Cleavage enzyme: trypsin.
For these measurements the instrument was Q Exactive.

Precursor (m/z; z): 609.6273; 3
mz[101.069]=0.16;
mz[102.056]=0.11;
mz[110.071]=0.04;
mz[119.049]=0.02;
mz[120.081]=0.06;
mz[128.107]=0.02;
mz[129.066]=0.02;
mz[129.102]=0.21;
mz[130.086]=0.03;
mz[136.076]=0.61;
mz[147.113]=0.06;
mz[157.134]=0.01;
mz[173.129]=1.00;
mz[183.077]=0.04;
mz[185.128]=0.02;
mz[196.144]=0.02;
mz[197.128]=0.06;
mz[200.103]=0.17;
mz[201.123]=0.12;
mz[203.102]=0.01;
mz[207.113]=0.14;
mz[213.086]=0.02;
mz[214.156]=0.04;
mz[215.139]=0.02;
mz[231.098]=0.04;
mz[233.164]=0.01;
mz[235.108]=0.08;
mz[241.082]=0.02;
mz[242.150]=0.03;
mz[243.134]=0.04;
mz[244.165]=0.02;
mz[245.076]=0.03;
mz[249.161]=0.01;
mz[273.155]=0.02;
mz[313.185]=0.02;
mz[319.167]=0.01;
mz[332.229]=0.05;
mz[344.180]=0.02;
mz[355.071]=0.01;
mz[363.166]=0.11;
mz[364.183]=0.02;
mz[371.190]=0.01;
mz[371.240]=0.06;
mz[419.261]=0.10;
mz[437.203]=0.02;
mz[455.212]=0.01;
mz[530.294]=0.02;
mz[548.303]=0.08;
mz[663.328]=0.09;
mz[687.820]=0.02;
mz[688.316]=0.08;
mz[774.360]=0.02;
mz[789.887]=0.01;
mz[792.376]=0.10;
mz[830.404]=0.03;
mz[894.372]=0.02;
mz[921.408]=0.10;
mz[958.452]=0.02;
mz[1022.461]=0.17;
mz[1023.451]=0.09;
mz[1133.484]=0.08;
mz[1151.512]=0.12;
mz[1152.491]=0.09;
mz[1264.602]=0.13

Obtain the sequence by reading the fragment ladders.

From precursor m/z 609.6273 and charge 3+, the neutral mass comes to 1825.860 Da.

Reading from the C-terminal end, the y series starts at water plus a proton (19.018):
y1 147.113: +128.095 = K
y3 332.229: +185.116 = a mass that would fit G + K
y4 419.261: +87.032 = S
y5 548.303: +129.042 = E
y6 663.328: +115.025 = D
y7 792.376: +129.048 = E
y8 921.408: +129.032 = E
y9 1022.461: +101.053 = T
y10 1151.512: +129.051 = E
y11 1264.602: +113.090 = L/I
Spacing between the final y ion and MH+: 562.27 = a stretch that the mass alone does not identify

b ladder, starting at 1.007 for a proton, read from the N-terminus:
b2 201.123: +200.116 = a mass that would fit L/I + S, or T + V
b3 364.183: +163.060 = Y

b 364.183 plus y 1264.602 differs from the neutral mass plus two protons by 199.09 = a mass that would fit A + Q

From these steps alone: (200.116 Da)Y(199.09 Da)LETEEDES(185.116 Da)K. Read L as L or I.

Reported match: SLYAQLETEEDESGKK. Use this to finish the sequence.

200.116 Da is SL, whose residues add up to 200.116.
199.09 Da is AQ, whose residues add up to 199.096.
185.116 Da is GK, whose residues add up to 185.116.
Total: 1825.858 Da calculated, 1825.860 Da from the precursor.

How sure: high
Explained peaks: [(102.056, "immonium E"), (129.102, "y1-H2O"), (130.086, "y1-NH3"), (136.076, "immonium Y"), (147.113, "y1"), (173.129, "a2"), (200.103, "int AQ"), (201.123, "b2"), (203.102, "int ET-CO"), (207.113, "int YA-CO"), (213.086, "int ET-H2O"), (214.156, "int QL-CO"), (215.139, "int LE-CO"), (231.098, "int ET"), (235.108, "int YA"), (242.150, "int QL"), (243.134, "int LE"), (245.076, "int ED"), (273.155, "int SGK"), (313.185, "int AQL"), (332.229, "y3"), (344.180, "int LET"), (363.166, "int YAQ"), (364.183, "b3"), (371.190, "int QLE"), (419.261, "y4"), (530.294, "y5-H2O"), (548.303, "y5"), (663.328, "y6"), (687.820, "y12-H2O++"), (688.316, "y12-NH3++"), (774.360, "y7-H2O"), (792.376, "y7"), (921.408, "y8"), (1022.461, "y9"), (1133.484, "y10-H2O"), (1151.512, "y10"), (1264.602, "y11")]